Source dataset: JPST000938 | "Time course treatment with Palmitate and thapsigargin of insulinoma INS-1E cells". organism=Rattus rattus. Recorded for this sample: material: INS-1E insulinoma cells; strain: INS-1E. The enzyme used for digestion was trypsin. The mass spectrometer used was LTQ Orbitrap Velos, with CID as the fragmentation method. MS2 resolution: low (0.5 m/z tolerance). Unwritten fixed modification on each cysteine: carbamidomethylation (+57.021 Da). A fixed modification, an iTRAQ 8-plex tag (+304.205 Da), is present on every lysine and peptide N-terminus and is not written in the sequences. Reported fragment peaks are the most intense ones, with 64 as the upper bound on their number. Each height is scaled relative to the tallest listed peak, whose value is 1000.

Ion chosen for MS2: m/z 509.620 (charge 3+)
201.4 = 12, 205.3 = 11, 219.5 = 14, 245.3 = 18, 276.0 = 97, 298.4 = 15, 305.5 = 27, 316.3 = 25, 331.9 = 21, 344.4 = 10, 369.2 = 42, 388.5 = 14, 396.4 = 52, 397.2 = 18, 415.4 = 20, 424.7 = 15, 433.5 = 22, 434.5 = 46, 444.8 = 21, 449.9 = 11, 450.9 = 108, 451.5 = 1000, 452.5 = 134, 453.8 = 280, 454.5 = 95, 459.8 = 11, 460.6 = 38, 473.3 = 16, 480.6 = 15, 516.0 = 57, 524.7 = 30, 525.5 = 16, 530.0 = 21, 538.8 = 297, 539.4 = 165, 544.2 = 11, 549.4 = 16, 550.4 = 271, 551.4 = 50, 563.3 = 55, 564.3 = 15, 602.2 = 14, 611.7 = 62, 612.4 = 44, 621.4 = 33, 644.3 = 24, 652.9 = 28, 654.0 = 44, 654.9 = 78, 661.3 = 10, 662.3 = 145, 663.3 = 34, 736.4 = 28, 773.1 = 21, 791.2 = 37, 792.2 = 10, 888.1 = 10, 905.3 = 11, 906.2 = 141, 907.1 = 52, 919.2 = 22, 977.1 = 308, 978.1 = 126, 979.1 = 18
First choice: EEVEDAVK
Assignment confidence: almost certain, 99%
Lower-ranked matches: -
Mods: only the fixed ones | Chemical formula: C52[13C]14H111N15[15N]2O23 | Theoretical neutral mass: 1525.8449 Da | Intensity explained: 65% | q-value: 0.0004 | From protein: Alpha-1,6-mannosylglycoprotein 6-beta-N-acetylglucosaminyltransferase A (Mgat5, Q08834) | Position in protein: 584-591 | Measured neutral mass: 1525.838 Da | Stretches of unproven order: E1-E2
Peak assignments:
| m/z | ion |
|---|---|
| 451.5 | y1 |
| 550.4 | y2 |
| 276.0 | y2++ |
| 621.4 | y3 |
| 736.4 | y4 |
| 563.3 | b2 |
| 662.3 | b3 |
| 791.2 | b4 |
| 396.4 | b4++ |
| 906.2 | b5 |
| 453.8 | b5++ |
| 977.1 | b6 |
| 644.3 | b3-H2O |
| 444.8 | b5-H2O++ |
| 452.5 | y1 13C |
| 551.4 | y2 13C |
| 564.3 | b2 13C |
| 663.3 | b3 13C |
| 792.2 | b4 13C |
| 907.1 | b5 13C |
| 978.1 | b6 13C |